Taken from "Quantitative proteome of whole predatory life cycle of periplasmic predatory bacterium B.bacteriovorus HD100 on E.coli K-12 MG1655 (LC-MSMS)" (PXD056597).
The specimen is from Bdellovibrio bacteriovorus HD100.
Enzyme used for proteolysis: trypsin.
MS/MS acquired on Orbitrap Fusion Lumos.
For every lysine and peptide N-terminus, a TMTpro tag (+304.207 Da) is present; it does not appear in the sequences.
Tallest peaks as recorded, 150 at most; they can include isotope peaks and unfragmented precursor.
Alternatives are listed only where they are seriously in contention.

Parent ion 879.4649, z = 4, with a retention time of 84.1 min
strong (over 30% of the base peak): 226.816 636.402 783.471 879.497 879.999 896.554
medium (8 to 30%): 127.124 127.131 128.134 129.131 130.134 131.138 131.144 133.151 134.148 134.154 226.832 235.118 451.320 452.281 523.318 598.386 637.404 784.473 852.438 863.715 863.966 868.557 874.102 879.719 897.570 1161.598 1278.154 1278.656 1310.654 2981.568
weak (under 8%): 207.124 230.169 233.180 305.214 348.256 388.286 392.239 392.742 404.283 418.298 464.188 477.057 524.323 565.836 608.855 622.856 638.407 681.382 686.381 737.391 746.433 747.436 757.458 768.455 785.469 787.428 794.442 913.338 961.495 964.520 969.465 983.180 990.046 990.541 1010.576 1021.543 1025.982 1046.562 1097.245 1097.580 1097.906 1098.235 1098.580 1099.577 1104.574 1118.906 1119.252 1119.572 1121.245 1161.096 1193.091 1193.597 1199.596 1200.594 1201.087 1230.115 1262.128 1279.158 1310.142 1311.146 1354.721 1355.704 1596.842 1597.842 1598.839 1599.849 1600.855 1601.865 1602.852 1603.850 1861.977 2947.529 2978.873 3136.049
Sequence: FAIFIPHNDNGYDEAKIESM(+15.99)FK - 99%
Modified residues: oxidation on M20
Monoisotopic mass: 3513.8424 Da
Precursor mass error: -3.4 ppm
Bond coverage: 12 of 21
Protein match: Iron ABC transporter (Bd1610, Q6MML7)
Position in protein: 141-162
Observed mass: 3513.830 Da
Assigned peaks: y1+ 451.320, y2+ 598.386, y5+ 961.495, y12++ 1021.543, y15++ 1193.091, y17++ 1310.142, b1+ 452.281, b2+ 523.318, b3+ 636.402, b4+ 783.471, b5+ 896.554, b7++ 565.836, b8++ 622.856, b10++ 737.391, b14++ 969.465, y4-CH4SO+ 768.455, y6-CH4SO+ 1010.576, y15-CH4SO++ 1161.096, y17-CH4SO++ 1278.154, a5+ 868.557, int. PH-CO 207.124, int. PH 235.118, int. PHND 464.188, whole tag 305.214, tag reporter 127.124, tag reporter 127.131, tag reporter 128.134, tag reporter 129.131, tag reporter 130.134, tag reporter 131.138, tag reporter 131.144, tag reporter 133.151, tag reporter 134.148, tag reporter 134.154, b2+ 13C 524.323, b3+ 13C 637.404, b3+ 13C2 638.407, b4+ 13C 784.473, y15-CH4SO++ 13C 1161.598, y15++ 13C 1193.597, y17-CH4SO++ 13C 1278.656, y17-CH4SO++ 13C2 1279.158